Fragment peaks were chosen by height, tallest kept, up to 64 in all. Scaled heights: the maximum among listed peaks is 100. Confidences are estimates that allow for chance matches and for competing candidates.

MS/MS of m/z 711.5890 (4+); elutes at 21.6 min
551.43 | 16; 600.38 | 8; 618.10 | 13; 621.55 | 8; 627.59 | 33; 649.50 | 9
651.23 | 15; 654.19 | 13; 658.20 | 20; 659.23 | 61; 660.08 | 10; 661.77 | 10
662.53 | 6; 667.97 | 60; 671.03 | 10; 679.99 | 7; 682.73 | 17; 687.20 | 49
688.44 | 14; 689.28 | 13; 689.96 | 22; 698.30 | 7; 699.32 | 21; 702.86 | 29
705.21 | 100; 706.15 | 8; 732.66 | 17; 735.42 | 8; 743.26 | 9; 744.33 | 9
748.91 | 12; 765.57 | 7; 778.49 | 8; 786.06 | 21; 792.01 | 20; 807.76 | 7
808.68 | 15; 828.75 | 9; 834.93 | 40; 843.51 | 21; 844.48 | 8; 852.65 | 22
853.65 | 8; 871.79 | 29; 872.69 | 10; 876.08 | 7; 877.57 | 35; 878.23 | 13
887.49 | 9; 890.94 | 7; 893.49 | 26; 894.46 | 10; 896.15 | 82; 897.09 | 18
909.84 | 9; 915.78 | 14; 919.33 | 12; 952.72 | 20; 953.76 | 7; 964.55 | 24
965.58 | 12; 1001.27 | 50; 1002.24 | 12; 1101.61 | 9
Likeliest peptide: VNEKEDKPLSSEEQEHADEVQFGAK
Confidence: high, 99%
PTMs: none | Chemical formula: C120H187N33O47 | Precursor mass error: +0.4 ppm | From protein: Uncharacterized protein (B2M23_10700, A0AAC9QU55) | Neutral mass: 2842.327 Da | Order taken from the database: V1-N2, E3-E5, D6-K7, S11-E12, Q21-K25
Annotation:
551.43 | 16 unassigned; 600.38 | 8 b5; 618.10 | 13 unassigned; 621.55 | 8 unassigned; 627.59 | 33 b16(3+); 649.50 | 9 y6
651.23 | 15 unassigned; 654.19 | 13 unassigned; 658.20 | 20 unassigned; 659.23 | 61 unassigned; 660.08 | 10 unassigned; 661.77 | 10 unassigned
662.53 | 6 unassigned; 667.97 | 60 y18(3+); 671.03 | 10 unassigned; 679.99 | 7 y12(2+); 682.73 | 17 unassigned; 687.20 | 49 unassigned
688.44 | 14 unassigned; 689.28 | 13 unassigned; 689.96 | 22 unassigned; 698.30 | 7 b6-NH3; 699.32 | 21 unassigned; 702.86 | 29 unassigned
705.21 | 100 unassigned; 706.15 | 8 unassigned; 732.66 | 17 unassigned; 735.42 | 8 unassigned; 743.26 | 9 unassigned; 744.33 | 9 y13(2+)
748.91 | 12 unassigned; 765.57 | 7 b20(3+); 778.49 | 8 y7; 786.06 | 21 unassigned; 792.01 | 20 unassigned; 807.76 | 7 b14(2+)
808.68 | 15 unassigned; 828.75 | 9 unassigned; 834.93 | 40 unassigned; 843.51 | 21 b7; 844.48 | 8 b7 isotope; 852.65 | 22 y15(2+)
853.65 | 8 unassigned; 871.79 | 29 unassigned; 872.69 | 10 unassigned; 876.08 | 7 unassigned; 877.57 | 35 y23(3+); 878.23 | 13 unassigned
887.49 | 9 unassigned; 890.94 | 7 unassigned; 893.49 | 26 y8; 894.46 | 10 y8 isotope; 896.15 | 82 y16(2+); 897.09 | 18 unassigned
909.84 | 9 unassigned; 915.78 | 14 unassigned; 919.33 | 12 unassigned; 952.72 | 20 y17(2+); 953.76 | 7 unassigned; 964.55 | 24 y9
965.58 | 12 y9 isotope; 1001.27 | 50 y18(2+); 1002.24 | 12 unassigned; 1101.61 | 9 y10

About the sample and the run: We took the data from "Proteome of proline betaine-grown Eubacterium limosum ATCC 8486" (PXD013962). The sample was obtained from Eubacterium limosum. Recorded for this sample: strain: ATCC 8486; material: cells; medium: defined medium with 50 mM proline betaine; treatment: growth substrate proline betaine. Protease used: trypsin. Spectrometer: Orbitrap Fusion. Expect fragment mass errors of up to 0.5 m/z.